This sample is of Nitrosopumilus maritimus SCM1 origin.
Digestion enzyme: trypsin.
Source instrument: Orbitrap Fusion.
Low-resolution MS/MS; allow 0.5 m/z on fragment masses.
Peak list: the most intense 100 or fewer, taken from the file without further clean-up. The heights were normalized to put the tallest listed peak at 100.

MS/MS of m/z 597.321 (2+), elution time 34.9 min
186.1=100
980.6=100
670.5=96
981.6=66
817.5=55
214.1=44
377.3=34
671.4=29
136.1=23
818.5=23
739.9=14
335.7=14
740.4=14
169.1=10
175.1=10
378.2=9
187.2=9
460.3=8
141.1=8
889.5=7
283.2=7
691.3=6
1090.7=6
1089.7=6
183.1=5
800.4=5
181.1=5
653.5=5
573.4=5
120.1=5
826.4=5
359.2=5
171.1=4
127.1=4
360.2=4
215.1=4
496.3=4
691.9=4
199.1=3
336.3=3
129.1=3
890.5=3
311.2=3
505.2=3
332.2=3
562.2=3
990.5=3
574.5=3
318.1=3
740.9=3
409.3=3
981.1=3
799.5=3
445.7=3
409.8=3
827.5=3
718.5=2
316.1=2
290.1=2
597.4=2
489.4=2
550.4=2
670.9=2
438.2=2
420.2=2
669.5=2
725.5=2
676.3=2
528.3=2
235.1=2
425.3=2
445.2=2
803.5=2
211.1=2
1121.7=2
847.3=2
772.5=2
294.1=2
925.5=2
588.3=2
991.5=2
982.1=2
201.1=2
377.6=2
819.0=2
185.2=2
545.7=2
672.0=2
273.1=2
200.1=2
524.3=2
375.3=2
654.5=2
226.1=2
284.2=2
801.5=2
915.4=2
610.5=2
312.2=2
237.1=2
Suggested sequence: NVYFPIGIDR (0.99)
Molecular formula: C56H84N14O15
Calculated mass: 1192.6241 Da
Share of listed intensity explained: 59%
Bonds covered: 6 of 9
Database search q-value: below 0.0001
Source protein: Valine--tRNA ligase (Nmar_1477, A9A4R9)
Residues: 75-84
Fragment assignments: 186.1 is a_2; 980.6 is y_8; 670.5 is y_6; 817.5 is y_7; 214.1 is b_2; 377.3 is b_3; 136.1 is Y immonium; 818.5 is y_7 M+1; 335.7 is y_6 2+; 175.1 is y_1; 460.3 is y_4; 653.5 is y_6-NH3; 573.4 is y_5; 120.1 is F immonium; 359.2 is b_3-H2O; 496.3 is a_4; 799.5 is y_7-H2O; 654.5 is y_6-NH3 M+1